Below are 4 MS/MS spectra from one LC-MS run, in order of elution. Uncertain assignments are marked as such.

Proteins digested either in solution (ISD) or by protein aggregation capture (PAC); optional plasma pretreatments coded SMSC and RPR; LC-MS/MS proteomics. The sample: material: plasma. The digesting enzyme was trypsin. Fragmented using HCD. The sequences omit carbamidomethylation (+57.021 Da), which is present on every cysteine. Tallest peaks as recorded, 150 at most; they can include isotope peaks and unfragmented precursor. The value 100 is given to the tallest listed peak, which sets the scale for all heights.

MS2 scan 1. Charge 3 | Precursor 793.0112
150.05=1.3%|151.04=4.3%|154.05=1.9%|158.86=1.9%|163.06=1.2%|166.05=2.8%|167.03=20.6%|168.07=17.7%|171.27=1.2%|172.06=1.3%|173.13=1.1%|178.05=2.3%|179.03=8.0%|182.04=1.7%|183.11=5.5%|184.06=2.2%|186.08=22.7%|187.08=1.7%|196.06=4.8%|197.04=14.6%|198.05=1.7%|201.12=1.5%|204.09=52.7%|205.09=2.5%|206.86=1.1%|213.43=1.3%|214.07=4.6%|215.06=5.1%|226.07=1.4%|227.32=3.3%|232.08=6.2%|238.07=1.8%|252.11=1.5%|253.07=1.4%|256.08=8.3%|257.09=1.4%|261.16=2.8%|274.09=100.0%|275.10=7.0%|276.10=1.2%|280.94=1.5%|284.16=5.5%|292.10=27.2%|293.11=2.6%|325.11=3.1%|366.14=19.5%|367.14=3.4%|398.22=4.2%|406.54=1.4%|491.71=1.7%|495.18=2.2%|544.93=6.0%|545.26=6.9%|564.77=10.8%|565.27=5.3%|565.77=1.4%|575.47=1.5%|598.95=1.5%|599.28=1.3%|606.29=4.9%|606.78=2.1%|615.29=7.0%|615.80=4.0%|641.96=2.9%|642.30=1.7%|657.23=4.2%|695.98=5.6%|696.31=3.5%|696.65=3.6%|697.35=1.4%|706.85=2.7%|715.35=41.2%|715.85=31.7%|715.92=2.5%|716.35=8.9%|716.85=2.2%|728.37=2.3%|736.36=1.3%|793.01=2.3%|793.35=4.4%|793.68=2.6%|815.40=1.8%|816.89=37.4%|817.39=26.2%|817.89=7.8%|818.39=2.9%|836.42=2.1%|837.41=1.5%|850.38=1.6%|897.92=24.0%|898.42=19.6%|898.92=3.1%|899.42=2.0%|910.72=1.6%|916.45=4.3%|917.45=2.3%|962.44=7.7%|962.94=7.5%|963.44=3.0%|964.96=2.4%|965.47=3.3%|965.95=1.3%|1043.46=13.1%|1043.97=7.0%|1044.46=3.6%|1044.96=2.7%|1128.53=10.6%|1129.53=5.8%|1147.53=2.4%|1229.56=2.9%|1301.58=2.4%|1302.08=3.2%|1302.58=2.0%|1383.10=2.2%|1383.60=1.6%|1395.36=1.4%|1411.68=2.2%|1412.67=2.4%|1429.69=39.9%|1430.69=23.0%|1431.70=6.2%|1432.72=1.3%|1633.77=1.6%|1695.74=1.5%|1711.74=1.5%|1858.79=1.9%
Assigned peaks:
168.07	ox HexNAc-2H2O
173.13	a2
183.11	b2-H2O
186.08	ox HexNAc-H2O
187.08	ox HexNAc-H2O isotope
201.12	b2
204.09	ox HexNAc
205.09	ox HexNAc isotope
252.11	internal-HN
261.16	y2
274.09	ox NeuAc-H2O
275.10	ox NeuAc-H2O isotope
276.10	ox NeuAc-H2O 2nd isotope
284.16	b3-H2O
292.10	ox NeuAc
293.11	ox NeuAc isotope
366.14	ox HexHexNAc
367.14	ox HexHexNAc isotope
398.22	y3
544.93	Y1+++
545.26	Y1+++ isotope
564.77	y10++
565.27	y10++ isotope
565.77	y10++ 2nd isotope
606.29	y11-H2O++
606.78	y11-H2O++ isotope
657.23	ox HexHexNAcNeuAc
715.35	Y0++
715.85	Y0++ isotope
716.35	Y0++ 2nd isotope
716.85	Y0++ 3rd isotope
728.37	y6
793.01	p+++
793.35	p+++ isotope
793.68	p+++ 2nd isotope
815.40	y7
816.89	Y1++
817.39	Y1++ isotope
817.89	Y1++ 2nd isotope
818.39	Y1++ 3rd isotope
916.45	y8
917.45	y8 isotope
1128.53	y10
1129.53	y10 isotope
1429.69	Y0
1430.69	Y0 isotope
1431.70	Y0 2nd isotope
Sequence: VTTPDTSTTQHNK and O-linked sugar of composition HexNAc1Hex1NeuAc2 (+947.323 Da), position not fixed by the fragments
Probability correct: 0.90
Other contenders: none

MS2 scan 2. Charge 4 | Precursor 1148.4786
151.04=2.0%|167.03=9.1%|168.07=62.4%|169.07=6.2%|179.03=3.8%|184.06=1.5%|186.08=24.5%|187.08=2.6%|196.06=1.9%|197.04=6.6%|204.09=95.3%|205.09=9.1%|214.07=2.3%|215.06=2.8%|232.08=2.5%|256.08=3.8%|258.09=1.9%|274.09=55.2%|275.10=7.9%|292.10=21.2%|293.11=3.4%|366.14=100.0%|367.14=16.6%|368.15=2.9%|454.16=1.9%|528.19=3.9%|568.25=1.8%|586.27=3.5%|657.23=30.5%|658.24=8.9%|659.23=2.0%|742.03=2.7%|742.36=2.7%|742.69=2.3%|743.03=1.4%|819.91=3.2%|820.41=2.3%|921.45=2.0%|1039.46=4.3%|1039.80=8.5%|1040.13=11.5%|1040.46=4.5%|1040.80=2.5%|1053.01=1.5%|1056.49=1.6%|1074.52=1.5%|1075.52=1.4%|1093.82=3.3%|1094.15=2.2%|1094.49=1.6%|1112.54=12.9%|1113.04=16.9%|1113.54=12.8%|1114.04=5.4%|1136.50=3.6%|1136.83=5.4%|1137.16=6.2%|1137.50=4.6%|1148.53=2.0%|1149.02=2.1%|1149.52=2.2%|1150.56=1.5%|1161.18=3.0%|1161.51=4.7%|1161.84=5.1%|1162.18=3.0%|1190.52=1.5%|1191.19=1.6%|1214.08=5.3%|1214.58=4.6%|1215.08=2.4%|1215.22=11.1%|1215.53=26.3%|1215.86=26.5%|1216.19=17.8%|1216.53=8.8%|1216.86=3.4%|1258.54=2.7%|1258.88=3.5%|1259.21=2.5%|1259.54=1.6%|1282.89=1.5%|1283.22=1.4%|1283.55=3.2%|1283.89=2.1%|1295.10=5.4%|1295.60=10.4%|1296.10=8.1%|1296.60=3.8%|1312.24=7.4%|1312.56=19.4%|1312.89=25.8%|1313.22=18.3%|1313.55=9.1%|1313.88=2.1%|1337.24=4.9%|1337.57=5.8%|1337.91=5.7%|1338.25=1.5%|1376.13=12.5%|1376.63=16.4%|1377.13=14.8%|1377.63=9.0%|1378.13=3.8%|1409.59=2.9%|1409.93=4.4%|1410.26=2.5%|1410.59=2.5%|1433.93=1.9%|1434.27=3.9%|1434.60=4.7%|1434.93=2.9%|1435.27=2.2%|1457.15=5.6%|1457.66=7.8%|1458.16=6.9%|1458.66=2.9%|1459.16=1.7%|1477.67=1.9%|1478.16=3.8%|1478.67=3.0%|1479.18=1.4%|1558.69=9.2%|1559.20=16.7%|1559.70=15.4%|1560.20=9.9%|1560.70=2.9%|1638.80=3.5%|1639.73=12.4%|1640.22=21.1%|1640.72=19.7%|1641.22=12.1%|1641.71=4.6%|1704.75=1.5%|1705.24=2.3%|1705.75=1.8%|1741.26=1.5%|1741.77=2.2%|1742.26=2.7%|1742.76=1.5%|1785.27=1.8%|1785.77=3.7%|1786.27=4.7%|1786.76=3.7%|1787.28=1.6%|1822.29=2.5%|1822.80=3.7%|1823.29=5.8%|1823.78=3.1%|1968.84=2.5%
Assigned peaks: none made
Sequence: unidentified

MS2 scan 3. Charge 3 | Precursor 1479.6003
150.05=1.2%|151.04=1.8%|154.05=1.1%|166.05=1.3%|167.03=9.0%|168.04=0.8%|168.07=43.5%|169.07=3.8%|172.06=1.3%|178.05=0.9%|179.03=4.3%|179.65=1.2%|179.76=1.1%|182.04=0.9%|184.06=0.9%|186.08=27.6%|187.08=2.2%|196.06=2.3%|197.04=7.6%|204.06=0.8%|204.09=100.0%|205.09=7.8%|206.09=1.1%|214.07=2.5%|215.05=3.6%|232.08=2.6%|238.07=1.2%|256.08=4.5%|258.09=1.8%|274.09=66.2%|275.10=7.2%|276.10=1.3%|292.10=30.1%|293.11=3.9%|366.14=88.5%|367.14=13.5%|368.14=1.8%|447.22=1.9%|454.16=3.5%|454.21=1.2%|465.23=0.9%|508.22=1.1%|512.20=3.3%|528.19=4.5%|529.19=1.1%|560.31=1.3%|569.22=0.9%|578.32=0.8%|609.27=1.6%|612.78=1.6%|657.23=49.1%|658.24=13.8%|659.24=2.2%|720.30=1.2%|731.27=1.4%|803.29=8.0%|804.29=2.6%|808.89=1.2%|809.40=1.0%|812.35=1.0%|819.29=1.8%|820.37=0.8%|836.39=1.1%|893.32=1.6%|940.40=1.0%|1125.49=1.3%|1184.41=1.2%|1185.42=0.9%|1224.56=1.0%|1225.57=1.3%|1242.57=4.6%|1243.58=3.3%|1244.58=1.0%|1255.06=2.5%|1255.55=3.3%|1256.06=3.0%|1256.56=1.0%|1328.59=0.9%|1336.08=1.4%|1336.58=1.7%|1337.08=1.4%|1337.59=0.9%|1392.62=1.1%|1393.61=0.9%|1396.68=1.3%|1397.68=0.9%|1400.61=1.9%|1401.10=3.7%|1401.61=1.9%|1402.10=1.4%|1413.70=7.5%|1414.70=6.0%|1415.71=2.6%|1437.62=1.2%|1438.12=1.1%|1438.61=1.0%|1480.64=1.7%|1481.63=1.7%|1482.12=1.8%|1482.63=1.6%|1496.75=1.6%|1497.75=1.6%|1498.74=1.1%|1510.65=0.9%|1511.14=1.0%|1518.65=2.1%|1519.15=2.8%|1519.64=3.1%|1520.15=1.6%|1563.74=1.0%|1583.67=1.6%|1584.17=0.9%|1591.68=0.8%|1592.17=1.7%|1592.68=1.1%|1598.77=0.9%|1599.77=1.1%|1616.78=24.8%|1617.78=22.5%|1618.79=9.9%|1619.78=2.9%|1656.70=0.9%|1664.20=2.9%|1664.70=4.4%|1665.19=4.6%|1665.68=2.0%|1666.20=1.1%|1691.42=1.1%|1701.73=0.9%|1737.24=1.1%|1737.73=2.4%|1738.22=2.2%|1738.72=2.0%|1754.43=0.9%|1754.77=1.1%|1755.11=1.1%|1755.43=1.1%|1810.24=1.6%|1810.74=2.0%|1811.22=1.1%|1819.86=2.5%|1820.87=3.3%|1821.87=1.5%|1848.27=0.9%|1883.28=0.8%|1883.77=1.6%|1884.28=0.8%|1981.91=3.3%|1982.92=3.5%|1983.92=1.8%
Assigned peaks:
168.07	ox HexNAc-2H2O
169.07	ox HexNAc-2H2O isotope
186.08	ox HexNAc-H2O
187.08	ox HexNAc-H2O isotope
204.09	ox HexNAc
205.09	ox HexNAc isotope
206.09	ox HexNAc 2nd isotope
274.09	ox NeuAc-H2O
275.10	ox NeuAc-H2O isotope
276.10	ox NeuAc-H2O 2nd isotope
292.10	ox NeuAc
293.11	ox NeuAc isotope
366.14	ox HexHexNAc
367.14	ox HexHexNAc isotope
368.14	ox HexHexNAc 2nd isotope
447.22	b4-H2O
465.23	internal-TYSI
508.22	y4
528.19	ox Hex2HexNAc
529.19	ox Hex2HexNAc isotope
560.31	b5-H2O
609.27	y5
657.23	ox HexHexNAcNeuAc
658.24	ox HexHexNAcNeuAc isotope
659.24	ox HexHexNAcNeuAc 2nd isotope
720.30	y6-NH3
808.89	Y1++
809.40	Y1++ isotope
836.39	y7
1413.70	Y0
1414.70	Y0 isotope
1415.71	Y0 2nd isotope
1616.78	Y1
1617.78	Y1 isotope
1618.79	Y1 2nd isotope
1619.78	Y1 3rd isotope
1819.86	Y2
1820.87	Y2 isotope
1821.87	Y2 2nd isotope
1981.91	Y3
1982.92	Y3 isotope
1983.92	Y3 2nd isotope
Sequence: ITYSIVQTNCSK plus an N-glycan near 3023 Da; its composition is open
Probability correct: 0.90
Other contenders: none

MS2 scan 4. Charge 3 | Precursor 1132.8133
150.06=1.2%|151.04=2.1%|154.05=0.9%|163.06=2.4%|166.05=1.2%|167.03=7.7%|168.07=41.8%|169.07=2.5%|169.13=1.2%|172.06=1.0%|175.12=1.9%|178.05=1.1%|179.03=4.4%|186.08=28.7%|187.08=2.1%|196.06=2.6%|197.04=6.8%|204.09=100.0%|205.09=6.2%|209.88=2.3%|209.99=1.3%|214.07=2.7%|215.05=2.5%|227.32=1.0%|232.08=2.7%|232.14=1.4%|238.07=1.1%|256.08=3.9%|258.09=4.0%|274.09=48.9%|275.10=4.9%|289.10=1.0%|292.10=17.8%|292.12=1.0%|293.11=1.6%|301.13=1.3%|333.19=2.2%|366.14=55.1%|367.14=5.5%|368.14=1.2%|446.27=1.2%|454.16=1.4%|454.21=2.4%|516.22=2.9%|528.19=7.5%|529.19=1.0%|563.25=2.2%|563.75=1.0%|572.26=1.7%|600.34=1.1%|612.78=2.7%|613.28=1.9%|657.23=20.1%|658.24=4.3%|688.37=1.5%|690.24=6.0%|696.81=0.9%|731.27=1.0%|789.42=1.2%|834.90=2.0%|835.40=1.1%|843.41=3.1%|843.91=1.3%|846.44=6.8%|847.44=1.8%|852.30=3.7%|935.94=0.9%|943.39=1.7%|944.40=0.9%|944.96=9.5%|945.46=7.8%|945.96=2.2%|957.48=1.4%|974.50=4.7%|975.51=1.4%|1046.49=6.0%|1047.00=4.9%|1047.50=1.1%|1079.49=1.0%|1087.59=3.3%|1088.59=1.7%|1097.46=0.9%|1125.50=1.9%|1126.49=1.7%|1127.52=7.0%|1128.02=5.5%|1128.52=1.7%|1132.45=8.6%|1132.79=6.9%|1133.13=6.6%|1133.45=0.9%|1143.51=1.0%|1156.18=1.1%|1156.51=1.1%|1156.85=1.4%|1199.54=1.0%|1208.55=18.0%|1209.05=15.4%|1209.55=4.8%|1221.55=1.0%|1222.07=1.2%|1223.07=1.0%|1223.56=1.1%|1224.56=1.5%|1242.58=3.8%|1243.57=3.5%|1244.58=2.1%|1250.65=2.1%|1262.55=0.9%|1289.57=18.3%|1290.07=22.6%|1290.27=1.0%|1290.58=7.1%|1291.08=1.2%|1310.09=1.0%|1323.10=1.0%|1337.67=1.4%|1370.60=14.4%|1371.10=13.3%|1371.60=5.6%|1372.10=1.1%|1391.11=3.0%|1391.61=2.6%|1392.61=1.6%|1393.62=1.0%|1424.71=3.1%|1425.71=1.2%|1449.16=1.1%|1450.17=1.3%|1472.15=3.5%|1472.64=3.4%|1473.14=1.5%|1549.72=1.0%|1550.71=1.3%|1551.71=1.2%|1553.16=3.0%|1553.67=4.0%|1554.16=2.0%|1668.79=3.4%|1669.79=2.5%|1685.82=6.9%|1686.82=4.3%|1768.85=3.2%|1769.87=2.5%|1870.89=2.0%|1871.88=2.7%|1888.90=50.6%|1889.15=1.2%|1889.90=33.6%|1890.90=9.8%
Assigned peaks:
168.07	ox HexNAc-2H2O
169.07	ox HexNAc-2H2O isotope
175.12	y1
186.08	ox HexNAc-H2O
187.08	ox HexNAc-H2O isotope
204.09	ox HexNAc
205.09	ox HexNAc isotope
232.14	y2
274.09	ox NeuAc-H2O
275.10	ox NeuAc-H2O isotope
292.10	ox NeuAc
293.11	ox NeuAc isotope
333.19	y3
366.14	ox HexHexNAc
367.14	ox HexHexNAc isotope
368.14	ox HexHexNAc 2nd isotope
446.27	y4
528.19	ox Hex2HexNAc
529.19	ox Hex2HexNAc isotope
657.23	ox HexHexNAcNeuAc
658.24	ox HexHexNAcNeuAc isotope
688.37	y6
789.42	y7
843.41	Y0++
843.91	Y0++ isotope
846.44	y8
847.44	y8 isotope
944.96	Y1++
945.46	Y1++ isotope
945.96	Y1++ 2nd isotope
957.48	y9-NH3
974.50	y9
975.51	y9 isotope
1046.49	Y2++
1047.00	Y2++ isotope
1047.50	Y2++ 2nd isotope
1087.59	y10
1088.59	y10 isotope
1127.52	Y3++
1128.02	Y3++ isotope
1128.52	Y3++ 2nd isotope
1208.55	Y4++
1209.05	Y4++ isotope
1209.55	Y4++ 2nd isotope
1250.65	y11
1289.57	Y5++
1290.07	Y5++ isotope
1290.58	Y5++ 2nd isotope
1291.08	Y5++ 3rd isotope
1337.67	y12
1424.71	y13
1425.71	y13 isotope
1685.82	Y0
1686.82	Y0 isotope
1888.90	Y1
1889.90	Y1 isotope
1890.90	Y1 2nd isotope
Sequence: FN[Glycan:HexNAc3Hex5NeuAc1]SSYLQGTNQITGR
Probability correct: 0.90
Other contenders: none